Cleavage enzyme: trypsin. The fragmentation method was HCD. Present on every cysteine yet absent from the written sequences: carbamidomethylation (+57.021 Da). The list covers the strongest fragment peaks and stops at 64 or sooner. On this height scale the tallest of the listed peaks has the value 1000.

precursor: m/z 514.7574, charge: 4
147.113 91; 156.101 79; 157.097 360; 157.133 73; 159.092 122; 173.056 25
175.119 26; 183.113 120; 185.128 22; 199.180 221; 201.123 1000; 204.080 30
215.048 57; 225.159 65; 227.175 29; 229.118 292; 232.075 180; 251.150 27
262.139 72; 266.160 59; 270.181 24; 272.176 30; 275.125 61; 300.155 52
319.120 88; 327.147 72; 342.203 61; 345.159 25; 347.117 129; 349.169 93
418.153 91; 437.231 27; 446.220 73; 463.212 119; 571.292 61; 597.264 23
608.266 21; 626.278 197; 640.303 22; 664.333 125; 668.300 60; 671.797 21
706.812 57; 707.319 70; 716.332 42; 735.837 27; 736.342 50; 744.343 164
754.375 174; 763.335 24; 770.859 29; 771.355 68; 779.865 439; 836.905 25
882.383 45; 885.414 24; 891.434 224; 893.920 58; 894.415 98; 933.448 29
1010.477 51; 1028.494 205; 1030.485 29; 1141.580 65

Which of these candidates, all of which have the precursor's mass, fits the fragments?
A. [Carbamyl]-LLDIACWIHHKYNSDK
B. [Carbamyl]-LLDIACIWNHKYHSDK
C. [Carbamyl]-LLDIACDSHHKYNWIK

The answer is A. Matched b and y fragment ions: 17 for A, 10 for B and 7 for C.

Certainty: 99%
Peaks accounted for: y1 (147.113) | b1 (157.097) | internal IA-CO (157.133) | W immonium (159.092) | internal IA (185.128) | internal LD-CO (201.123) | internal AC-CO (204.080) | internal LD (229.118) | internal AC (232.075) | internal IH (251.150) | y2 (262.139) | internal HK (266.160) | b2 (270.181) | internal HH (275.125) | internal DIA (300.155) | internal CW-CO (319.120) | internal LDI (342.203) | internal IAC (345.159) | internal CW (347.117) | y3 (349.169) | internal ACW (418.153) | internal WIH (437.231) | y7(2+) (446.220) | y4 (463.212) | y9(2+) (571.292) | internal CWIH (597.264) | y5-H2O (608.266) | y5 (626.278) | y10(2+) (664.333) | y11-NH3(2+) (735.837) | y11(2+) (744.343) | y6 (754.375) | y12-H2O(2+) (770.859) | y12-NH3(2+) (771.355) | y12(2+) (779.865) | y14-NH3(2+) (885.414) | y7 (891.434) | y14(2+) (893.920) | y14(2+) 13C (894.415) | y8-H2O (1010.477) | y8 (1028.494) | y9 (1141.580)